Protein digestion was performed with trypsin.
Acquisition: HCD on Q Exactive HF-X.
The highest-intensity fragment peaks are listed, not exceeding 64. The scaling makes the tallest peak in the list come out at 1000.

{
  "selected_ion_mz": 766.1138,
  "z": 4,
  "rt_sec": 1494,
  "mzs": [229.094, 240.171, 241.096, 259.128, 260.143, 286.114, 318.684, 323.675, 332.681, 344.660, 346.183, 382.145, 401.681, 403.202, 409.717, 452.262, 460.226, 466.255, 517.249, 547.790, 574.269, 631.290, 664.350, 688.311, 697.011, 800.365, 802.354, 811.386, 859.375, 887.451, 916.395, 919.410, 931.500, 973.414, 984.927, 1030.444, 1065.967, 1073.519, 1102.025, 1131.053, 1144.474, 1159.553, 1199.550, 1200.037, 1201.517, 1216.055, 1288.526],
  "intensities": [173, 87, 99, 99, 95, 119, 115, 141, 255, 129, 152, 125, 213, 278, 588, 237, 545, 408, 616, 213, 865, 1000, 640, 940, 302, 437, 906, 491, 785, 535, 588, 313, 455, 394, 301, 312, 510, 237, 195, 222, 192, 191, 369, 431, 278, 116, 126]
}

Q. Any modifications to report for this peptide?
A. None to report.

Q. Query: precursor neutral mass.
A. The calculation (m/z − 1.00728) × 4 returns 3060.426 Da.

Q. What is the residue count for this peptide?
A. Residue count: 36.

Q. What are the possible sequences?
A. RAHTPTPGIYMGRPTHSGGGGGGGGGGGGGGGGGGR
Posterior probability: 99%
Alternative assignments: none

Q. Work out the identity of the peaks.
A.
229.094: GGGG internal
259.128: y7(2+)
323.675: b6-H2O(2+)
332.681: b6(2+)
344.660: y10(2+)
346.183: y4
401.681: y12(2+)
403.202: y5
409.717: b8(2+)
460.226: y6
466.255: b4
517.249: y7
547.790: b10(2+)
574.269: y8
631.290: y9
664.350: b6
688.311: y10
697.011: b21(3+)
802.354: y12
859.375: y13
887.451: b16(2+)
916.395: y14
931.500: b9
973.414: y15
1030.444: y16
1065.967: y27(2+)
1073.519: b22(2+)
1102.025: b23(2+)
1144.474: y18
1199.550: y30(2+)
1201.517: y19
1216.055: b27(2+)
1288.526: y20

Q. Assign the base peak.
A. mz=631.290; ion=y9; description=the last 9 residues (GGGGGGGGR), charge 1+